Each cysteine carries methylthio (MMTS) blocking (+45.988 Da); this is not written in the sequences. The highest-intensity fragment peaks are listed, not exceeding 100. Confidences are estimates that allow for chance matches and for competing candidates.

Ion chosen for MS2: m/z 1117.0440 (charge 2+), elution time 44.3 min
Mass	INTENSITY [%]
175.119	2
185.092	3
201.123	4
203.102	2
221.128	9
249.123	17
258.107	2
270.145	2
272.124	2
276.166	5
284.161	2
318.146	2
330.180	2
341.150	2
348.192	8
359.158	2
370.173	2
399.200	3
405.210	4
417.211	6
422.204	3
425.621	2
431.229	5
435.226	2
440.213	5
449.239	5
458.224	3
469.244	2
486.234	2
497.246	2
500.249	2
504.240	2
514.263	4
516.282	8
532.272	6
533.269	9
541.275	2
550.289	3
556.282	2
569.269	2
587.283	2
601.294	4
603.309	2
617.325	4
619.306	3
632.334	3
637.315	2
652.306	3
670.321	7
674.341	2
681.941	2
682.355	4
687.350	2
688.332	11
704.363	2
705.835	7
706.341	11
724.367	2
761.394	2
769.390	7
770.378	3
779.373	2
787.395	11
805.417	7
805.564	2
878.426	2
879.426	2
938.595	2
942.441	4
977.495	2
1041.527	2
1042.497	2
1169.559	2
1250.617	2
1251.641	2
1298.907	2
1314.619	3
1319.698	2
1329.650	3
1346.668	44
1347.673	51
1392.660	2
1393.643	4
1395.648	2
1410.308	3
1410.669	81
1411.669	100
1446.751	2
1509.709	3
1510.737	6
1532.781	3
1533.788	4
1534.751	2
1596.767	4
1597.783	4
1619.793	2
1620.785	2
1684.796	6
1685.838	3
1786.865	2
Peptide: TFVTTSSVPGSQVYM(+15.99)VQETR
Match probability: 99%
Elemental formula: C96H153N25O34S | Calculated mass: 2232.0732 Da | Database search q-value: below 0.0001 | Protein match: Paramyosin, long form (LOC103508718, A0A3Q0IRX6) | Position in protein: 1326-1345 | Measured neutral mass: 2232.073 Da
Peak labels:
mz,ion
175.119,y1
276.166,y2
405.210,y3
533.269,y4
632.334,y5
779.373,y6
942.441,y7
1169.559,y9
1410.669,y12
705.835,y12++
1596.767,y14
249.123,b2
348.192,b3
449.239,b4
550.289,b5
637.315,b6
977.495,b10
1346.668,y12-CH4SO
1392.660,y12-H2O
1393.643,y12-NH3
1619.793,y15-CH4SO
330.180,b3-H2O
431.229,b4-H2O
532.272,b5-H2O
619.306,b6-H2O
706.341,b7-H2O
805.417,b8-H2O
221.128,a2
284.161,int(SVP)
359.158,int(QET)
370.173,int(PGSQ)
458.224,int(VQET)
469.244,int(PGSQV)
1347.673,y12-CH4SO M+1
1411.669,y12 M+1
1597.783,y14 M+1
1620.785,y15-CH4SO M+1

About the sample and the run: The sample was obtained from Diaphorina citri. Digest: trypsin. These spectra were measured on Q Exactive.